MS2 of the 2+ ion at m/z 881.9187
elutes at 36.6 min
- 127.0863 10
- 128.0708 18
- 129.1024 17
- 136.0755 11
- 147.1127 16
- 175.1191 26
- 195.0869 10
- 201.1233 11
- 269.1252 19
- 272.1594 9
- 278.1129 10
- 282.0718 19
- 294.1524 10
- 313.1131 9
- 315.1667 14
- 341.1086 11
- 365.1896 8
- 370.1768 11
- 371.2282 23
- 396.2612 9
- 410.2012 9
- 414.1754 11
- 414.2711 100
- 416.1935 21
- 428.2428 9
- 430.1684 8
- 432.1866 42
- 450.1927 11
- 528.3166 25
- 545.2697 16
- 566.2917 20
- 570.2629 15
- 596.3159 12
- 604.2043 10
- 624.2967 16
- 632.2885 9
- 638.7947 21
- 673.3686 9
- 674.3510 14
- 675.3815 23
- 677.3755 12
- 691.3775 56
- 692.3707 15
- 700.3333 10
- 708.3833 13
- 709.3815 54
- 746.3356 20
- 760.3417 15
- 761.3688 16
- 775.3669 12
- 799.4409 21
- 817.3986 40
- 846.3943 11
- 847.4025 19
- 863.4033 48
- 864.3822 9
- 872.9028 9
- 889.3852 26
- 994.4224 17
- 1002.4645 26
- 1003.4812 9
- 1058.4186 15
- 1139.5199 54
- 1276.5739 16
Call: SAISQHHIEQC[Carbamidomethyl]RPQ[Deamidated]A 50%; else SAISQHHIEQ[Deamidated]C[Carbamidomethyl]RPQA 35%
Too few site-determining ions to place the modification firmly.
Protein match: Asparagine synthetase [glutamine-hydrolyzing] (asns-2, Q21463)
Location: 553-567
Measured neutral mass: 1761.823 Da
Peak assignments for the leading candidate: 1139.52 [y9]; 1002.46 [y8]; 889.39 [y7]; 638.79 [y10(2+)]; 566.29 [b10(2+)]; 746.34 [y12(2+)]; 1276.57 [y10]; 761.37 [b7]; 570.26 [y9(2+)]; 760.34 [y6]; 872.90 [p-H2O(2+)]; 272.16 [b3]; 632.29 [y5]; 1003.48 [b9]

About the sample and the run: The study's record names Caenorhabditis elegans and Homo sapiens. The digesting enzyme was trypsin. Fragmentation by HCD; spectra measured on Q Exactive HF.